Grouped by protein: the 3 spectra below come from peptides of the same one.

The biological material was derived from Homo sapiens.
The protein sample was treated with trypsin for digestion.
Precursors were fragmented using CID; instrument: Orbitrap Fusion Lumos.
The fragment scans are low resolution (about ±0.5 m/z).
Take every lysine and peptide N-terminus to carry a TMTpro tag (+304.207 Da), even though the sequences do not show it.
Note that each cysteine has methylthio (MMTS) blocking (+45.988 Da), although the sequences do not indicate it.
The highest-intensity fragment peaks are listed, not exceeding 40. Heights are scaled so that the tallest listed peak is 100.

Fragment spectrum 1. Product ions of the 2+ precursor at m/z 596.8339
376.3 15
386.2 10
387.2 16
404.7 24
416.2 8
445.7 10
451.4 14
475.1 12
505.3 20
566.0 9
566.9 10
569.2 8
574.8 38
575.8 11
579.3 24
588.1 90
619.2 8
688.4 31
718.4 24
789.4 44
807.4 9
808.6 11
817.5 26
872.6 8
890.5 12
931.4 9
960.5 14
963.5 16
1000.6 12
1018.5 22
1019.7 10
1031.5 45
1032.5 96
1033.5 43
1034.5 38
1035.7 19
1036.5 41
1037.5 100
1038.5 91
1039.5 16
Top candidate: AENVATQR
Certainty: secure, 99%
Alternative assignments: -
Labelled peaks:
mz,ion
376.3,b1
387.2,y3-17
475.1,y4
505.3,b2
588.1,p-18^2
619.2,b3
688.4,y6
718.4,b4
789.4,b5
817.5,y7
890.5,b6
1000.6,b7-18
1018.5,b7
1019.7,b7 13C

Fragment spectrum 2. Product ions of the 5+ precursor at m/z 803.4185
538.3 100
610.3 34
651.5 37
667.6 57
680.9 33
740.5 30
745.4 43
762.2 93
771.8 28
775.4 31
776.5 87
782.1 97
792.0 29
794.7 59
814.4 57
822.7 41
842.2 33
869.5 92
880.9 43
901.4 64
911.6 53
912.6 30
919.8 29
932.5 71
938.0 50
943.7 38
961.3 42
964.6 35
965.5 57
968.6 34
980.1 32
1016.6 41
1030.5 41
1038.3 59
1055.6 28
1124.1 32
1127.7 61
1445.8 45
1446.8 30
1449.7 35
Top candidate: TNFFSPGEHSNPSNKPTVEDNHGPYISK
Certainty: secure, 99%
Alternative assignments: -
Labelled peaks:
mz,ion
538.3,y2
651.5,y3
667.6,b3
762.2,b11^2
782.1,y11^2
814.4,y4 or b4
869.5,y18^3
901.4,b5
911.6,y5
912.6,y5 13C
932.5,b20^3
968.6,y6
1055.6,b7

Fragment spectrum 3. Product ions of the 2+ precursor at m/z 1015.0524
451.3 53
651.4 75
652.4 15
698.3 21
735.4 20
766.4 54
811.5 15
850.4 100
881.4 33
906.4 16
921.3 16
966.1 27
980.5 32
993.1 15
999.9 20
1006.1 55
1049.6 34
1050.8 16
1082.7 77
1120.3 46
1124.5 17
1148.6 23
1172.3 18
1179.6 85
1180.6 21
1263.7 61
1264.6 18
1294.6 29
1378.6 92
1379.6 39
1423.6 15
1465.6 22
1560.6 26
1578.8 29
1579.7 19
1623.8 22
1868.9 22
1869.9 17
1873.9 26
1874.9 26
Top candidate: TSLEDAQVDDSIK
Certainty: secure, 99%
Alternative assignments: -
Labelled peaks:
mz,ion
451.3,y1
651.4,y3
652.4,y3 13C
735.4,b4
766.4,y4
850.4,b5
881.4,y5
921.3,b6
980.5,y6
1006.1,p-18^2
1049.6,b7
1148.6,b8
1179.6,y8
1180.6,y8 13C
1263.7,b9
1264.6,b9 13C
1294.6,y9
1378.6,b10
1379.6,b10 13C
1423.6,y10
1465.6,b11
1560.6,b12-18
1578.8,b12
1579.7,b12 13C
1623.8,y12

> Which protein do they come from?
Zinc finger protein 106 (ZNF106, Q9H2Y7).